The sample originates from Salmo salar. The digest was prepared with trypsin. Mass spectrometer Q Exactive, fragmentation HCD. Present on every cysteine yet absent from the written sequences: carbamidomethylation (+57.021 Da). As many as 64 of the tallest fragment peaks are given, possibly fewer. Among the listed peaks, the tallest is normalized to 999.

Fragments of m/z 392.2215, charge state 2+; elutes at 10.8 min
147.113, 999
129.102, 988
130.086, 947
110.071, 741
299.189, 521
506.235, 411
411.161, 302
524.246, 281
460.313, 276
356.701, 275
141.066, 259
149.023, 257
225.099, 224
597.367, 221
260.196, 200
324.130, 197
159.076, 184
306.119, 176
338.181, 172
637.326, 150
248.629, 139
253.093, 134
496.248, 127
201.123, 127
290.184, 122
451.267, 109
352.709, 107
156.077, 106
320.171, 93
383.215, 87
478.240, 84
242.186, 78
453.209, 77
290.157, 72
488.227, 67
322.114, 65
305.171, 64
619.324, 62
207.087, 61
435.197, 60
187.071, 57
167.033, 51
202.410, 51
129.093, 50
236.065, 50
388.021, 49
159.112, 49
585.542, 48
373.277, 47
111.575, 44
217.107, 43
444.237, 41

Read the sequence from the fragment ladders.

Precursor m/z 392.2215 at 2+ works out to 782.428 Da neutral mass.

y-ion series, C-terminus onward, starting at 19.018 (water plus a proton):
y1 147.113: +128.095 = K
y2 260.196: +113.083 = L/I
y3 373.277: +113.081 = L/I
y4 460.313: +87.036 = S
y5 597.367: +137.054 = H
Going from the last y ion to the whole peptide (MH+): 186.07 = a gap that may be W, or A + D, or E + G (this step gives no order)

Start at 1.007 (a proton) and follow the b series from the N-terminus:
b? 187.071: +186.064 = a gap that may be W, or A + D, or E + G (this step gives no order)
b? 324.130: +137.059 = H
b? 411.161: +87.031 = S
b? 524.246: +113.085 = L/I
b? 637.326: +113.080 = L/I
Subtracting water and the last b ion from MH+: 128.10 = K

From these steps alone: [gap 186.064]HSLLK. L is written for L/I.

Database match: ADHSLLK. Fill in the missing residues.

186.064 = AD (calculated 186.064)
The peptide's calculated mass is 782.429 Da.

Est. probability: 99%
Marked peaks:
y1 147.113
y1-H2O 129.102
y1-NH3 130.086
Imm-H 110.071
y5²⁺ 299.189
b5-H2O 506.235
b4 411.161
b5 524.246
y4 460.313
y6²⁺ 356.701
int HS 225.099
y5 597.367
y2 260.196
b3 324.130
a2 159.076
b3-H2O 306.119
int HSL 338.181
b6 637.326
int DH 253.093
a5 496.248
int SL 201.123
y5-H2O²⁺ 290.184
int HSLL 451.267
int HSL-H2O 320.171
p-H2O²⁺ 383.215
y2-H2O 242.186
int DHSL 453.209
b6-H2O 619.324
int HS-H2O 207.087
b2 187.071
y3 373.277